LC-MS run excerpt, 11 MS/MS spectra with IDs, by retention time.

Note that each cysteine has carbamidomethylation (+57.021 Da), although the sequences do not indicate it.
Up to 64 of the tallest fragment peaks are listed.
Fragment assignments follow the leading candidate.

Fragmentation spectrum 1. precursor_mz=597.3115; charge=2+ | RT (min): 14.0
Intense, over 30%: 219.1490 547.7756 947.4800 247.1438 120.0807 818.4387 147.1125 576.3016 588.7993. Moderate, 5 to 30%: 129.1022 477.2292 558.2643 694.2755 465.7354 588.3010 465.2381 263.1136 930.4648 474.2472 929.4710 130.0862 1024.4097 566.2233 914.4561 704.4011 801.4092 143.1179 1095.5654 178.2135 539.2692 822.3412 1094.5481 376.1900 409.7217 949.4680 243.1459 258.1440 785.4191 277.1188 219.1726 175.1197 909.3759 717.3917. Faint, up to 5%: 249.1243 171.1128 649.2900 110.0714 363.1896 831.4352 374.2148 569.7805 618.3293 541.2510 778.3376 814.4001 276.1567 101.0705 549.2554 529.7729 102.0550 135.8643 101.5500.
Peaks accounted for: a2 219.1490; y9 2+ 547.7756; y8 947.4800; b2 247.1438; immonium F 120.0807; y7 818.4387; y1 147.1125; y5 576.3016; precursor-NH3 2+ 588.7993; y1-H2O 129.1022; y4 477.2292; y8-NH3 2+ 465.7354; precursor-H2O 2+ 588.3010; y8-H2O 2+ 465.2381; y8-NH3 930.4648; y8 2+ 474.2472; y8-H2O 929.4710; y1-NH3 130.0862; y6 704.4011; y7-NH3 801.4092; y9 iso1 1095.5654; y9-NH3 2+ 539.2692; y9 1094.5481; b3 376.1900; y7 2+ 409.7217; internal NK 243.1459; y2-H2O 258.1440; internal FE 277.1188; b6 717.3917; internal FE-CO 249.1243; y3 363.1896; b7 831.4352; b5 618.3293; b7-NH3 814.4001; y2 276.1567; immonium E 102.0550
Proposed sequence: VFENKVNSEK (confident, 99%)

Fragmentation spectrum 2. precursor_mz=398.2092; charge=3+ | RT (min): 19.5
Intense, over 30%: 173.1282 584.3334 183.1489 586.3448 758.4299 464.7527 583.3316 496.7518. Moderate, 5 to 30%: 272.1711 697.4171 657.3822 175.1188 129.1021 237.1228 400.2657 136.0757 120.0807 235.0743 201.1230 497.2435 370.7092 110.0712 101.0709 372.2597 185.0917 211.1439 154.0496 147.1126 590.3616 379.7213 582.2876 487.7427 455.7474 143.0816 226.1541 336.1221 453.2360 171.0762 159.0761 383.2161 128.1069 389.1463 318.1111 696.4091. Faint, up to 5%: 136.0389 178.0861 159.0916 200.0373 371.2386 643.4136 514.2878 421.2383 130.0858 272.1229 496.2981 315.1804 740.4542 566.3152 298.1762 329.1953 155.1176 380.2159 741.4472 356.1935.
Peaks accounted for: a2 173.1282; y4 586.3448; y6 758.4299; y8-CH4SO 2+ 464.7527; y8 2+ 496.7518; y2 272.1711; y5 657.3822; y1 175.1188; y3 400.2657; b2 201.1230; y6-H2O 2+ 370.7092; y6 2+ 379.7213; y8-H2O 2+ 487.7427; internal SM[Oxidation]T 336.1221; y7 2+ 453.2360; internal SM[Oxidation]T-H2O 318.1111; immonium W 159.0916; y7-CH4SO 2+ 421.2383; y5 2+ 329.1953; y6 2+ iso1 380.2159
Proposed sequence: TVSM[Oxidation]TAWKPR (confident, 99%)

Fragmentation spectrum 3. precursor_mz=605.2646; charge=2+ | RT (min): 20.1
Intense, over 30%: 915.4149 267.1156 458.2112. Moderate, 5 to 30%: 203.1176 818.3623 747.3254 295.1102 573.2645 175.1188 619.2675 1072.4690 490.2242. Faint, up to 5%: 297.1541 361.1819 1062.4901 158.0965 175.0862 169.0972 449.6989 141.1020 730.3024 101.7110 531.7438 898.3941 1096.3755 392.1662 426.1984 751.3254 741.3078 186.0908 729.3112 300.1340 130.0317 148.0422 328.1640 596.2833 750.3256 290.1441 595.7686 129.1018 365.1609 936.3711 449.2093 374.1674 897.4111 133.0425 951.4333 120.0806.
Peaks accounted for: y8 915.4149; a2 267.1156; y8 2+ 458.2112; y7 818.3623; y6 747.3254; b2 295.1102; precursor-CH4SO 2+ 573.2645; y1 175.1188; y5 619.2675; y4 490.2242; internal PAQ 297.1541; y3 361.1819; y9 1062.4901; internal PA 169.0972; y8-NH3 2+ 449.6989; internal PA-CO 141.1020; y6-NH3 730.3024; y9 2+ 531.7438; y8-NH3 898.3941; b3 392.1662; internal PAQE 426.1984; y6-H2O 729.3112; b3-CH4SO 328.1640; y2 290.1441; y6-H2O 2+ 365.1609; y8-H2O 2+ 449.2093; y6 2+ 374.1674; y8-H2O 897.4111; immonium F 120.0806
Proposed sequence: M[Oxidation]FPAQEEADR (confident, 99%)

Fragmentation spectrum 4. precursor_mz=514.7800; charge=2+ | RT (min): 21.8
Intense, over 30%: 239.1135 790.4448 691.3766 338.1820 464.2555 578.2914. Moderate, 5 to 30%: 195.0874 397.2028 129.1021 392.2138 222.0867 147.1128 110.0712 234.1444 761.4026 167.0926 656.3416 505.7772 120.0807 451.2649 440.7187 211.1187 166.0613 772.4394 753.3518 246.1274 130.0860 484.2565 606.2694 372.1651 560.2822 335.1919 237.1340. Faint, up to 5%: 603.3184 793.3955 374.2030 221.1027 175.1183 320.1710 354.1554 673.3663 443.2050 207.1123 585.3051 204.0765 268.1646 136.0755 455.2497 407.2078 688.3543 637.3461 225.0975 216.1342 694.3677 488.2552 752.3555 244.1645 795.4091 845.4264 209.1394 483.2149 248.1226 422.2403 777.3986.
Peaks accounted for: b2 239.1135; y7 790.4448; y6 691.3766; b3 338.1820; y8 2+ 464.2555; y5 578.2914; y1-H2O 129.1021; y4 392.2138; y1 147.1128; immonium H 110.0712; y2 234.1444; precursor-H2O 2+ 505.7772; b4 451.2649; a2 211.1187; y7-H2O 772.4394; y1-NH3 130.0860; y5-H2O 560.2822; y3 335.1919; internal HV 237.1340; y4-H2O 374.2030; b2-H2O 221.1027; b3-H2O 320.1710; y6-H2O 673.3663; y8-H2O 2+ 455.2497; b5 637.3461; y2-H2O 216.1342; b6 694.3677; b7 795.4091; internal HV-CO 209.1394; b7-H2O 777.3986
Proposed sequence: THVIWGTSK (confident, 99%)

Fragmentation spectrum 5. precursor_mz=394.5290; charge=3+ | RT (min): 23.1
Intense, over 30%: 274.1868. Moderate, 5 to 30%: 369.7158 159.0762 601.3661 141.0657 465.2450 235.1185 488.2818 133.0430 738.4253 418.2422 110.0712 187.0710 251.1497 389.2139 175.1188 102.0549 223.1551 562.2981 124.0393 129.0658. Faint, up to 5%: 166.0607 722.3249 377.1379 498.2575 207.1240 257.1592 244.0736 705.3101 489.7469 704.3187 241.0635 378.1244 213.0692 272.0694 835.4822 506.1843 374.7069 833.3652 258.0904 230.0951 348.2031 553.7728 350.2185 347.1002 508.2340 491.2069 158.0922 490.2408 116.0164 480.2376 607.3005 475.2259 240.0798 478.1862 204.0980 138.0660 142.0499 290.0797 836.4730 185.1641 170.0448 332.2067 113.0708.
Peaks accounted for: y2 274.1868; y6 2+ 369.7158; a2 159.0762; y5 601.3661; internal HLVD 465.2450; internal PH 235.1185; y4 488.2818; immonium C(cam) 133.0430; y6 738.4253; y7 2+ 418.2422; immonium H 110.0712; b2 187.0710; internal HL 251.1497; y3 389.2139; y1 175.1188; immonium E 102.0549; internal HL-CO 223.1551; internal PHLVD 562.2981; y8 2+ 498.2575; internal PH-CO 207.1240; y2-NH3 257.1592; y8-NH3 2+ 489.7469; internal EC-H2O 272.0694; y7 835.4822; internal CP 258.0904; internal CP-CO 230.0951; internal PHL 348.2031; y9-H2O 2+ 553.7728; internal HLV 350.2185; b3 347.1002; internal CPHL 508.2340; y1-NH3 158.0922; y8-NH3 2+ iso1 490.2408; internal EC 290.0797; y7 iso1 836.4730
Proposed sequence: GECPHLVDVR (confident, 99%)

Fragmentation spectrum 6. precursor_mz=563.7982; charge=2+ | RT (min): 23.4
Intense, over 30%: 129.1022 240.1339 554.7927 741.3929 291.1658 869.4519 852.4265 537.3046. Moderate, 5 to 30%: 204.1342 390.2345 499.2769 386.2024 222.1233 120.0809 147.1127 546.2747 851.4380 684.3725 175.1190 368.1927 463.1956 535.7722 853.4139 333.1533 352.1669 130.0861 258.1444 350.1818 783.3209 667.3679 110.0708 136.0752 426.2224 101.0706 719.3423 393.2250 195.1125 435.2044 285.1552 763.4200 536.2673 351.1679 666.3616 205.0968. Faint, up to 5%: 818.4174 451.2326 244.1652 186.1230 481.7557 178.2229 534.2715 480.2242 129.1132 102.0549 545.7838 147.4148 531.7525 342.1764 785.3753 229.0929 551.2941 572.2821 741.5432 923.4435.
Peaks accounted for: y1-H2O 129.1022; b2-H2O 240.1339; precursor-H2O 2+ 554.7927; y7 741.3929; y3 291.1658; y8 869.4519; y8-NH3 852.4265; y5 537.3046; y2 204.1342; y4 390.2345; y9 2+ 499.2769; b3 386.2024; immonium F 120.0809; y1 147.1127; y8-H2O 851.4380; y6 684.3725; b3-H2O 368.1927; internal QGF 333.1533; internal GFF 352.1669; y1-NH3 130.0861; b2 258.1444; y8-H2O 2+ 426.2224; immonium Q 101.0706; y6-H2O 666.3616; internal GF 205.0968; b7-H2O 818.4174; internal GFFV 451.2326; y2-H2O 186.1230; internal QGFF 480.2242; a1 102.0549; b5-H2O 572.2821
Proposed sequence: EKQGFFVSGK (confident, 99%)

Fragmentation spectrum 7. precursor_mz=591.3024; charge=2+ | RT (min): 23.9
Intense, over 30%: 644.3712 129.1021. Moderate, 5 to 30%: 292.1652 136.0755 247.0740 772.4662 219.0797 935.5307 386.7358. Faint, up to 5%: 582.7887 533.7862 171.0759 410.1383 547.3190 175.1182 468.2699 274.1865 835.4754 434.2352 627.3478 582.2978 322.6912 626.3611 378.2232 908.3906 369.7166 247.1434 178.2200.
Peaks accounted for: y6 644.3712; internal YK 292.1652; immonium Y 136.0755; b2 247.0740; y7 772.4662; a2 219.0797; y8 935.5307; y7 2+ 386.7358; precursor-NH3 2+ 582.7887; y9 2+ 533.7862; b3 410.1383; y5 547.3190; y1 175.1182; y8 2+ 468.2699; y4 434.2352; y6-NH3 627.3478; precursor-H2O 2+ 582.2978; y6 2+ 322.6912; y6-H2O 626.3611; y7-NH3 2+ 378.2232
Proposed sequence: DMYKPLSATR (confident, 99%)

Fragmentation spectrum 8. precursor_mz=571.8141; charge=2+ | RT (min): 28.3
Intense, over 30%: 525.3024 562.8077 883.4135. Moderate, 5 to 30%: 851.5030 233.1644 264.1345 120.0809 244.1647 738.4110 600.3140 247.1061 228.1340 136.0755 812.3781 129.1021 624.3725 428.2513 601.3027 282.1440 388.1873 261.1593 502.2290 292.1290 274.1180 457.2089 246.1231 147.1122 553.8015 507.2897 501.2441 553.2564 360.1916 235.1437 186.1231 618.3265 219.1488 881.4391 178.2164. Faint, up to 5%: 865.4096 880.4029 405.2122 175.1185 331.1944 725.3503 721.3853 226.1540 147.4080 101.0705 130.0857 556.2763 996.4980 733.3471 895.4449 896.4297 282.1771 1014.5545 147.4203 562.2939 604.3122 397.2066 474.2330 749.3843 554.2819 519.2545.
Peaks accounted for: y5 525.3024; precursor-H2O 2+ 562.8077; y8 851.5030; a2 264.1345; y2 244.1647; y7 738.4110; b5-H2O 600.3140; internal LN 228.1340; immonium Y 136.0755; y1-H2O 129.1021; y6 624.3725; y4 428.2513; b5-NH3 601.3027; internal PPS 282.1440; b3-NH3 388.1873; b4-NH3 502.2290; b2 292.1290; b2-H2O 274.1180; y1 147.1122; y5-H2O 507.2897; b4-H2O 501.2441; b5 618.3265; b8-H2O 881.4391; b3 405.2122; y3 331.1944; y7-NH3 721.3853; y2-H2O 226.1540; a1 101.0705; y1-NH3 130.0857; b9 996.4980; y9 1014.5545; b4 519.2545
Proposed sequence: QYLNVPPSPK (confident, 99%)

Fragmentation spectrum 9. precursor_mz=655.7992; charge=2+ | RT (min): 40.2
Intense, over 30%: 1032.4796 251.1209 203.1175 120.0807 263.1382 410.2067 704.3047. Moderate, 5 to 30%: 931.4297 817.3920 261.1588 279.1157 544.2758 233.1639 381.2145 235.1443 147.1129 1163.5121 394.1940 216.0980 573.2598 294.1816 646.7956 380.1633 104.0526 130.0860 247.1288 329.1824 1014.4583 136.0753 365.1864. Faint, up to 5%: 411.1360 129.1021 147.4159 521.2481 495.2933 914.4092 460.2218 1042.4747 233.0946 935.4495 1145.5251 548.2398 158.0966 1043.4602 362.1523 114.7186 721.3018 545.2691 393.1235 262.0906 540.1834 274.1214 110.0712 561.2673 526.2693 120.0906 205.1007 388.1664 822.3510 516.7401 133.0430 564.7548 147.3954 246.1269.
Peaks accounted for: y8 1032.4796; a2 251.1209; immonium F 120.0807; y5 704.3047; y7 931.4297; y6 817.3920; b2 279.1157; y4 544.2758; y3 381.2145; y1 147.1129; y9 1163.5121; internal TN 216.0980; y9-H2O 2+ 573.2598; y2 294.1816; precursor-H2O 2+ 646.7956; b3 380.1633; immonium M 104.0526; y1-NH3 130.0860; internal TNL 329.1824; y8-H2O 1014.4583; immonium Y 136.0753; internal CYS 411.1360; y1-H2O 129.1021; y7-NH3 914.4092; internal MTNL 460.2218; internal MT 233.0946; y9-H2O 1145.5251; b3-H2O 362.1523; internal CYS-H2O 393.1235; internal LC 274.1214; y4-H2O 526.2693; internal MT-CO 205.1007; internal NLC 388.1664; y8 2+ 516.7401; immonium C(cam) 133.0430; internal LC-CO 246.1269
Proposed sequence: FMTNLCYSFK (confident, 99%)

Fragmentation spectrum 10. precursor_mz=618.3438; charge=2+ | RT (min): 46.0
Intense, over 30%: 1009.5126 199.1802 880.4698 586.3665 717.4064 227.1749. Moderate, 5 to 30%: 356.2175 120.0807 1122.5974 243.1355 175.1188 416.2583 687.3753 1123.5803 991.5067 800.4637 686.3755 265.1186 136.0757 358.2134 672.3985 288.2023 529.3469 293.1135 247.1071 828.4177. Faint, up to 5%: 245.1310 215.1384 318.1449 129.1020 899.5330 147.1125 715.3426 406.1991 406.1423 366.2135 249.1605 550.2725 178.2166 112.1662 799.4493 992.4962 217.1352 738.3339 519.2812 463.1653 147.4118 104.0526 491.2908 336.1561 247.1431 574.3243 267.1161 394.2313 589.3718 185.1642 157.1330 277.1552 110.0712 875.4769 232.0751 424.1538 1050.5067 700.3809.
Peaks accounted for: y8 1009.5126; a2 199.1802; y7 880.4698; y5 586.3665; y6 717.4064; b2 227.1749; b3 356.2175; y9 1122.5974; internal LE 243.1355; y1 175.1188; y3 416.2583; y8-H2O 991.5067; internal EY-CO 265.1186; immonium Y 136.0757; y2 288.2023; y4 529.3469; internal EY 293.1135; internal LE-CO 215.1384; internal LEY 406.1991; internal EYM-H2O 406.1423; y8-H2O iso1 992.4962; b4 519.2812; immonium M 104.0526; a4 491.2908; internal EYM 424.1538; y6-NH3 700.3809
Proposed sequence: LLEYMGLQLR (confident, 99%)

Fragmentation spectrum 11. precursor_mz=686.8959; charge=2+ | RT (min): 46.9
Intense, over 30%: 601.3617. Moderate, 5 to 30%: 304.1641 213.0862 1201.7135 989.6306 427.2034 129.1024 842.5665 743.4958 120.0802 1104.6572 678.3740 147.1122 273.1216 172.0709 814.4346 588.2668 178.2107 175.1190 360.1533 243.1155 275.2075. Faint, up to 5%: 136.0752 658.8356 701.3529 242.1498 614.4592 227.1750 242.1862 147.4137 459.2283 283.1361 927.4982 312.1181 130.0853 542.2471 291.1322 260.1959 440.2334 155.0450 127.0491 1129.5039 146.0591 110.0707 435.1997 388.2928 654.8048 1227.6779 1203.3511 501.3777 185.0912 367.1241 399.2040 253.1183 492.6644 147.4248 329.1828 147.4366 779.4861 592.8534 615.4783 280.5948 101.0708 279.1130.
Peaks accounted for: y10 2+ 601.3617; internal PD 213.0862; y10 1201.7135; y8 989.6306; y1-H2O 129.1024; y7 842.5665; y6 743.4958; immonium F 120.0802; y9 1104.6572; precursor-NH3 2+ 678.3740; y1 147.1122; b2 172.0709; internal PDFVE 588.2668; internal PDF 360.1533; y2 275.2075; internal PDFVEL 701.3529; y5 614.4592; internal LL 227.1750; internal LK 242.1862; internal PDFV 459.2283; y1-NH3 130.0853; b2-NH3 155.0450; y3 388.2928; y4 501.3777; internal PD-CO 185.0912; b4-NH3 367.1241; y10-NH3 2+ 592.8534
Proposed sequence: GNPDFVELLLKK (confident, 99%)

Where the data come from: The mass spectrometer used was Orbitrap Fusion ETD, with HCD as the fragmentation method. The peptides are synthetic standards.